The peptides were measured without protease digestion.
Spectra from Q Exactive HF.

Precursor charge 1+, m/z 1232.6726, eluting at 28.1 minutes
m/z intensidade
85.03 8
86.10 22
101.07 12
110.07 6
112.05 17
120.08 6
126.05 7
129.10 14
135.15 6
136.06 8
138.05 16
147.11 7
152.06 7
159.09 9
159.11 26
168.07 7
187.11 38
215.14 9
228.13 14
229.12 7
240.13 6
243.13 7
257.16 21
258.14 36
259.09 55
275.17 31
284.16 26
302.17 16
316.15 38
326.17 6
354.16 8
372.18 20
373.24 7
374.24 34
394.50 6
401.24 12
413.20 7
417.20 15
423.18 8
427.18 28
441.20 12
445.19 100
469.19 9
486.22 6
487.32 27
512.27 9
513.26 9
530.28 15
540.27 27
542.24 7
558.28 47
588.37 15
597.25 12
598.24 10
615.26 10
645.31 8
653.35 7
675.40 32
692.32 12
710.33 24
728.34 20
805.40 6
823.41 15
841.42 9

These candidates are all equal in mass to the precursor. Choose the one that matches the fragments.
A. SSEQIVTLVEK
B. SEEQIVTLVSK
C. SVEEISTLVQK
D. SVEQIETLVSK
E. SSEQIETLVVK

C
Matched b and y ions by option: 1 for A, 1 for B, 11 for C, 3 for D and 1 for E.

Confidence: very high
Assignments: immonium L/I = 86.10 | immonium Q = 101.07 | y1-H2O = 129.10 | y1 = 147.11 | a2 = 159.11 | b2 = 187.11 | internal TL = 215.14 | internal VQ = 228.13 | internal VE = 229.12 | internal EI = 243.13 | y2-H2O = 257.16 | internal EE = 259.09 | y2 = 275.17 | internal IST-H2O = 284.16 | internal IST = 302.17 | b3 = 316.15 | internal EEI-H2O = 354.16 | internal EEI = 372.18 | y3 = 374.24 | internal STLV = 401.24 | a4 = 417.20 | b4 = 445.19 | y4 = 487.32 | a5 = 530.28 | b5-H2O = 540.27 | b5 = 558.28 | y5 = 588.37 | b6 = 645.31 | y6 = 675.40 | b7-H2O = 728.34 | b8-H2O = 841.42